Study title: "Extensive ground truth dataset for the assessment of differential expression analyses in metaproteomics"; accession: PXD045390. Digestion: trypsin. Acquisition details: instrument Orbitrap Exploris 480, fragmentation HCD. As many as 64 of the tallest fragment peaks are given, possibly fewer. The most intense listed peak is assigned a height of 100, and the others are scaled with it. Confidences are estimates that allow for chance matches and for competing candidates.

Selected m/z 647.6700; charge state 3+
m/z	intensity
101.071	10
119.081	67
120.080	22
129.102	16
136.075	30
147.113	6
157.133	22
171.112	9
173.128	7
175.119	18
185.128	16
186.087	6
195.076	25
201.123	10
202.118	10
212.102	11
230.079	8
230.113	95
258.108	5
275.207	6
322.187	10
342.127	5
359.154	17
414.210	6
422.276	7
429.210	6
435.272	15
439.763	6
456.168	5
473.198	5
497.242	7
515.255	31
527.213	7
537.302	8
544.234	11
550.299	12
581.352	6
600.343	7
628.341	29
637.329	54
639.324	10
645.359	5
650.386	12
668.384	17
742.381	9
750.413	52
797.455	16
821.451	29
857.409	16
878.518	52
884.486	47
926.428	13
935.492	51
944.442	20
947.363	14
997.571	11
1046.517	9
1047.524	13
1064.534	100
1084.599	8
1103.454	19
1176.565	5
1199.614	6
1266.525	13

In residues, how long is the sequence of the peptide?
Residues: 17.

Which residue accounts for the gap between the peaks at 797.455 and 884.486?
Observed 87.031, residue mass 87.032, matched to serine (S).

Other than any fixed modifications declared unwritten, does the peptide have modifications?
No modifications to list.

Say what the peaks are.
120.080	Imm-F
129.102	y1-H2O
147.113	y1
258.108	ADA internal
275.207	y2
414.210	b4
422.276	y3
429.210	b8²⁺
497.242	b5-H2O
515.255	b5
537.302	y4
600.343	a6
628.341	b6
650.386	y5
742.381	b7
797.455	y6
857.409	b8
884.486	y7
926.428	b9-H2O
944.442	b9
997.571	y8
1084.599	y9

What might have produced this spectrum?
RADATINDSLSFLDFKK [90%]
Further peaks fit a co-eluting peptide: TQENALSDIFR (2+, m/z 647.33): y1 175.119, b2 230.113, y2 322.187, b3 359.154, y3 435.272, b4 473.198, b5 544.234, y4 550.299, y5 637.329, y6 750.413, y7 821.451, y8 935.492, y9 1064.534